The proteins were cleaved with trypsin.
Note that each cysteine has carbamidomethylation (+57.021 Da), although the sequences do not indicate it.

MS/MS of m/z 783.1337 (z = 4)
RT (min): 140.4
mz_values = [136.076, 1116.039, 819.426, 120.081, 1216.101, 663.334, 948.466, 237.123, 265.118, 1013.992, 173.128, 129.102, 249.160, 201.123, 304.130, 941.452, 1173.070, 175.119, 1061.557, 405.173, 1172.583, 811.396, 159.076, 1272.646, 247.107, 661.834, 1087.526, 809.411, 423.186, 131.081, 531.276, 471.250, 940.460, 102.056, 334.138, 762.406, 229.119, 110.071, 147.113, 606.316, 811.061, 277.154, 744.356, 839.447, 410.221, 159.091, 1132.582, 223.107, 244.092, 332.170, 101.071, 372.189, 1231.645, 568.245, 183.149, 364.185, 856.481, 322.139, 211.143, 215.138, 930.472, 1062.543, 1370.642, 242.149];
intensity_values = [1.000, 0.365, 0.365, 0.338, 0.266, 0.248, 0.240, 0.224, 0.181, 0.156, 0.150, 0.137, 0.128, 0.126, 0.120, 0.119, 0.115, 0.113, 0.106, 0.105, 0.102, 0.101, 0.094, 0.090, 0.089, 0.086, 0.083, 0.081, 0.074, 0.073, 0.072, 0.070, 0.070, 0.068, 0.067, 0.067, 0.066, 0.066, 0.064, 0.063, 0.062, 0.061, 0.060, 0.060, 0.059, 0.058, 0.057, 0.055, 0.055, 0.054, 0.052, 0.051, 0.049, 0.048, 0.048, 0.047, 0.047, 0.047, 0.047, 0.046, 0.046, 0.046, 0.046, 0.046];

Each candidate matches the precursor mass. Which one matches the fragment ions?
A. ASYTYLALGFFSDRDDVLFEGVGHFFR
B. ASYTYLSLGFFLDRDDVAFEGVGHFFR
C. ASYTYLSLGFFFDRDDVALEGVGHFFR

C
Matched b and y ions: 16 for A, 20 for B and 25 for C.

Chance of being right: 99%
Peak annotations: 175.119 y1; 606.316 y4; 663.334 y5; 332.170 y5(2+); 762.406 y6; 819.426 y7; 410.221 y7(2+); 948.466 y8; 1061.557 y9; 531.276 y9(2+); 1132.582 y10; 1231.645 y11; 809.411 y14(2+); 940.460 y16(2+); 1013.992 y17(2+); 1087.526 y18(2+); 1116.039 y19(2+); 744.356 y19(3+); 1172.583 y20(2+); 1216.101 y21(2+); 811.061 y21(3+); 1272.646 y22(2+); 159.076 b2; 322.139 b3; 423.186 b4; 930.472 y8-H2O; 304.130 b3-H2O; 405.173 b4-H2O; 568.245 b5-H2O; 131.081 a2; 173.128 int LS-CO; 201.123 int LS; 237.123 int YT-CO; 247.107 int YT-H2O; 249.160 int YL-CO; 265.118 int YT; 277.154 int YL; 364.185 int YLS; 102.056 E immonium; 110.071 H immonium; 120.081 F immonium; 136.076 Y immonium; 811.396 y21(3+) isotope